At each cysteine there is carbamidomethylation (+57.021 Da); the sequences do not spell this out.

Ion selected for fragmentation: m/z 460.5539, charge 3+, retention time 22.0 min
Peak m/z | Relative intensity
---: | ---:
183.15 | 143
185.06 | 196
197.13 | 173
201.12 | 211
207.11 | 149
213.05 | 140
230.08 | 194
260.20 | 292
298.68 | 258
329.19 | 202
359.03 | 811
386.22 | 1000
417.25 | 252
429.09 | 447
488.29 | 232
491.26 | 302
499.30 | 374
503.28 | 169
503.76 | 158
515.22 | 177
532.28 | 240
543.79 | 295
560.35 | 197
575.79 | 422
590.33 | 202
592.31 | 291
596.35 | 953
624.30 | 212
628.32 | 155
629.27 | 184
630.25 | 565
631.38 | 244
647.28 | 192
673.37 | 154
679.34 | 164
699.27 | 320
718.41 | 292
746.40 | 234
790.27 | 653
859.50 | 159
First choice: DNSGM[+15.9949]IDKNELK 0.99
PTMs: oxidation on M5; Molecular formula: C55H94N16O23S; Theoretical neutral mass: 1378.6398 Da; Precursor error: +0.0 ppm; Explained intensity: 23%; Cleavages seen: 8 of 11; Measured neutral mass: 1378.640 Da
Ion assignments: y10^2 = 575.79 | y10-CH4SO^2 = 543.79 | y2 = 260.20 | y5 = 631.38 | y9^2 = 532.28 | y6 = 746.40 | y11-NH3^2 = 624.30 | b2 = 230.08 | y4 = 503.28 | y7 = 859.50 | y8^2 = 503.76 | b2-NH3 = 213.05

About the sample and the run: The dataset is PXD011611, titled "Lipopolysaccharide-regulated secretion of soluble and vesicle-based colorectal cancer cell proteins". The biological source of the sample is Homo sapiens. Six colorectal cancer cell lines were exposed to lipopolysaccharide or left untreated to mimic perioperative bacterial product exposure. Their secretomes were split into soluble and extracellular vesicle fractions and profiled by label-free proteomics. The sample: health: colorectal cancer. The proteins had been digested by trypsin. How were the spectra acquired? On Q Exactive, using HCD.